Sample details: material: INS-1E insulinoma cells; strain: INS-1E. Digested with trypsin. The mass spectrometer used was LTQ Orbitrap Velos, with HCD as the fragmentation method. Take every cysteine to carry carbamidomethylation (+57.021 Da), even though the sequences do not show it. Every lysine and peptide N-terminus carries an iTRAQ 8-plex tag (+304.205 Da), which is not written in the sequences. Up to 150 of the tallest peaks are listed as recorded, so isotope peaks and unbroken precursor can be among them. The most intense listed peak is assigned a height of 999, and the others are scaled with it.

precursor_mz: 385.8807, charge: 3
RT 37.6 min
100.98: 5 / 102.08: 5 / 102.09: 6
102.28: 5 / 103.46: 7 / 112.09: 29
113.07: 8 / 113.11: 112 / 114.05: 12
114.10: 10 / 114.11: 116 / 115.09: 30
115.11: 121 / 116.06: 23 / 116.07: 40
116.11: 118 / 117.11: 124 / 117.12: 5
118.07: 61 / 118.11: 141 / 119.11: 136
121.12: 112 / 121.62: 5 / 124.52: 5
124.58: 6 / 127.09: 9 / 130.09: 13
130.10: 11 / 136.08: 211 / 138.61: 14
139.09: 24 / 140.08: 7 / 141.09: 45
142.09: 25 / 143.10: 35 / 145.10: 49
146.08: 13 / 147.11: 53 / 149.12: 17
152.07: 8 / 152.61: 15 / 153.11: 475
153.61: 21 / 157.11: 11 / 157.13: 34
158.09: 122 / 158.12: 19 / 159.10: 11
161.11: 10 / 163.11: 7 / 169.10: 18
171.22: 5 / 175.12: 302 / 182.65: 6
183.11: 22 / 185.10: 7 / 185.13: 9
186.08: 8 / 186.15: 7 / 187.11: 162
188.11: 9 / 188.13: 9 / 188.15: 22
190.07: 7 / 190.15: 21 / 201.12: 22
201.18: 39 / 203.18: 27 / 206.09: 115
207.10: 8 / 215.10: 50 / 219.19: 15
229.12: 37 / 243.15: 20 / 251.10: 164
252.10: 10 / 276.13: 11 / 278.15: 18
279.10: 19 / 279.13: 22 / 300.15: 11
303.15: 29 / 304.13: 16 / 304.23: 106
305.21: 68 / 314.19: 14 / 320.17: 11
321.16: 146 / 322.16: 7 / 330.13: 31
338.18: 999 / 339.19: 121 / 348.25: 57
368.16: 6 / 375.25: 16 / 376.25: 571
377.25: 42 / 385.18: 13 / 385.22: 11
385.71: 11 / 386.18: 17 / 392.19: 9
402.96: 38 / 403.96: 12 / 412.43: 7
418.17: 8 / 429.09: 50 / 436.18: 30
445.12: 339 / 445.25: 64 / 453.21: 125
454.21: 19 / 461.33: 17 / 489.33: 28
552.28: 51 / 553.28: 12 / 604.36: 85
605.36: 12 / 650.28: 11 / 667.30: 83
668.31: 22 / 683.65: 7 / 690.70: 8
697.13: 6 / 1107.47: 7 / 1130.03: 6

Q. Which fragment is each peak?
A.
y1 +R 175.12
y2 +Y 338.18
y3 +D 453.21
y4 +V 552.28
y5 +D 667.30
b1 +A 376.25
b3 +LD 604.36
y1-18 157.11
y1-17 158.09
y2-18 320.17
y2-17 321.16
y3-17 436.18
y5-17 650.28
a1 348.25
a2 461.33
internal DV-28 187.11
internal LD-28 201.12
internal DV 215.10
internal LD 229.12
internal DY-28 251.10
internal DY 279.10
internal DVD 330.13
immonium R-17 112.09
immonium Y 136.08
cleaved tag 305.21
reporter 113.11
reporter 114.10
reporter 114.11
reporter 115.11
reporter 116.11
reporter 117.11
reporter 118.11
reporter 119.11
reporter 121.12
internal DV-28 iso1 188.11
internal DY-28 iso1 252.10
y2-17 iso1 322.16
y2 iso1 339.19
b1 iso1 377.25
y3 iso1 454.21
y4 iso1 553.28
b3 iso1 605.36
y5 iso1 668.31

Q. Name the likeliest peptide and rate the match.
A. ALDVDYR
Certainty: 99%

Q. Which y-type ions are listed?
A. y1, y2, y3, y4 and y5.

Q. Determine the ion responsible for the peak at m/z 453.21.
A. The peak at m/z 453.21 is y3: the last 3 residues (DYR), charge 1+.

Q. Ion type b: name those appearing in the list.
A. b1 and b3.

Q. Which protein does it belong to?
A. Crooked neck-like protein 1 (Crnkl1, P63155, Rattus norvegicus), residues 107 to 113.